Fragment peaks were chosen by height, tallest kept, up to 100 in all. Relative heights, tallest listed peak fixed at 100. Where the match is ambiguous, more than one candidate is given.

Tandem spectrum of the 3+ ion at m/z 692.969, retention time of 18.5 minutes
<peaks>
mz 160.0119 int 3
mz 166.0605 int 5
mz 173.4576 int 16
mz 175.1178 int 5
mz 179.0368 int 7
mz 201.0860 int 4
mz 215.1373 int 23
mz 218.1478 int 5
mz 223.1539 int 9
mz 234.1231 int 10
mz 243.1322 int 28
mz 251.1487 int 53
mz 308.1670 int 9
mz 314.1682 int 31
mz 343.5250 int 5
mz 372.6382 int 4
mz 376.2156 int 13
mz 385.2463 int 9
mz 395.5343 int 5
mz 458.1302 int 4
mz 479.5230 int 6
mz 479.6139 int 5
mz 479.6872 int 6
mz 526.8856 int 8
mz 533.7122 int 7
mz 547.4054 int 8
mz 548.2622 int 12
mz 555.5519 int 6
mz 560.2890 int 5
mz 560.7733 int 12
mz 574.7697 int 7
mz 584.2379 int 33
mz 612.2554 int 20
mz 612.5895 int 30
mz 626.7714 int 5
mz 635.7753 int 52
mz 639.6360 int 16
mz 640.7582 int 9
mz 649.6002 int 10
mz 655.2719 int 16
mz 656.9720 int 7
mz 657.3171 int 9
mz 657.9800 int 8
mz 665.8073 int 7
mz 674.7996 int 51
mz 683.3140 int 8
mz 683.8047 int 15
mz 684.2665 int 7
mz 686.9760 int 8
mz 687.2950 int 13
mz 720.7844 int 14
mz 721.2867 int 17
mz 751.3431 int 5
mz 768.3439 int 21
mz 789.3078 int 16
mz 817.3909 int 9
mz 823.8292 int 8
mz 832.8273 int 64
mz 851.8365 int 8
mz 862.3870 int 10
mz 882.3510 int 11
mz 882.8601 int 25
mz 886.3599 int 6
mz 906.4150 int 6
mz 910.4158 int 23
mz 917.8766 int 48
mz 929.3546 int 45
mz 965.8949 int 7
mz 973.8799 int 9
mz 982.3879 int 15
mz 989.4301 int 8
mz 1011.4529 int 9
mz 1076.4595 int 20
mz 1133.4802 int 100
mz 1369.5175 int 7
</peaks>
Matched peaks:
218.1478: y(2)
376.2156: y(4)
548.2622: y(6)
768.3439: y(8)
929.3546: y(9)
533.7122: y(10) 2+
584.2379: y(11) 2+
1369.5175: y(13)
720.7844: y(14) 2+
789.3078: y(15) 2+
832.8273: y(16) 2+
882.3510: y(17) 2+
917.8766: y(18) 2+
612.2554: y(18) 3+
982.3879: y(19) 2+
243.1322: b(2)
314.1682: b(3)
910.4158: b(9)
1011.4529: b(10)
574.7697: b(11) 2+
655.2719: b(12) 2+
965.8949: b(19) 2+
823.8292: y(16)-H2O 2+
973.8799: y(19)-NH3 2+
215.1373: a(2)
687.2950: p-NH3 3+
201.0860: int. EA
612.5895: y(18) 3+ isotope
721.2867: y(14) 2+ isotope
Best hit: LEAVSHASDTHC(cm)GYGDSAAK (almost certain)
Molecular formula: C85H129N25O34S
Monoisotopic mass: 2075.8854 Da
Explained intensity: 48%
Cleavages seen: 15 of 19
Measured neutral mass: 2075.885 Da

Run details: The sample comes from Sus scrofa. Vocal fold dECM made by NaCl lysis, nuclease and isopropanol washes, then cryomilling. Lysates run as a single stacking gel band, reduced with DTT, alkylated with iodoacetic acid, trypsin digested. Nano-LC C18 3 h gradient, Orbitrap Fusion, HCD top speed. Experimental condition: material: vocal fold; treatment: native (not decellularized). Digestion enzyme: trypsin. The mass spectrometer was Orbitrap Fusion.